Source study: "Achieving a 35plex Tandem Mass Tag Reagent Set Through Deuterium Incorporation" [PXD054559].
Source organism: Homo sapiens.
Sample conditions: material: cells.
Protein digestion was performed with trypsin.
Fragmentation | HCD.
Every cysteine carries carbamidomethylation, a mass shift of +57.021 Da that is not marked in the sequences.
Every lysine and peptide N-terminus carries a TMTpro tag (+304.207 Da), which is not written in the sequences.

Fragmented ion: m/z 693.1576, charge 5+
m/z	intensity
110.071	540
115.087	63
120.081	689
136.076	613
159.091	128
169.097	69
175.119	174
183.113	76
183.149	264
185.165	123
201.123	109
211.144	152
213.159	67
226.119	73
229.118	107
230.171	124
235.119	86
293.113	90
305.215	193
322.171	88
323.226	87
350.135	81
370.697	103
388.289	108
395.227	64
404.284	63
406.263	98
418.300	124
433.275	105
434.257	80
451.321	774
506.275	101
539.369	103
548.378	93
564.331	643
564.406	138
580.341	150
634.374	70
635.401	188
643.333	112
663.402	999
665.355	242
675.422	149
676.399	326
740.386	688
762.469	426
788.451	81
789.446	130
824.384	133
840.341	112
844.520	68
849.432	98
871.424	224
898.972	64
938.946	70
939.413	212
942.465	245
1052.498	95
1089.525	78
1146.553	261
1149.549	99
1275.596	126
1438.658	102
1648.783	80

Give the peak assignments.
H immonium: 110.071
F immonium: 120.081
Y immonium: 136.076
y1: 175.119
internal VT-18: 183.113
internal PI-28: 183.149
internal VL-28: 185.165
internal VT: 201.123
internal PI: 211.144
internal VL: 213.159
internal LD: 229.118
internal PH: 235.119
internal YE: 293.113
whole tag: 305.215
y5^2: 322.171
internal YEG: 350.135
y6^2: 370.697
b1: 406.263
y4: 506.275
b3: 564.331
a4: 635.401
y5: 643.333
b4: 663.402
y6: 740.386
b5: 762.469
y7: 871.424
y8: 942.465
y9: 1089.525
y10: 1146.553
y11: 1275.596
y12: 1438.658
y14: 1648.783

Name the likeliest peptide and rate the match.
TTGVVLDSGDGVTHAVPIYEGFAMPHSIMR - 0.99

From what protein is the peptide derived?
Beta-centractin (ACTR1B, P42025), residues 153 to 182 (other genes whose proteins hold it: 1).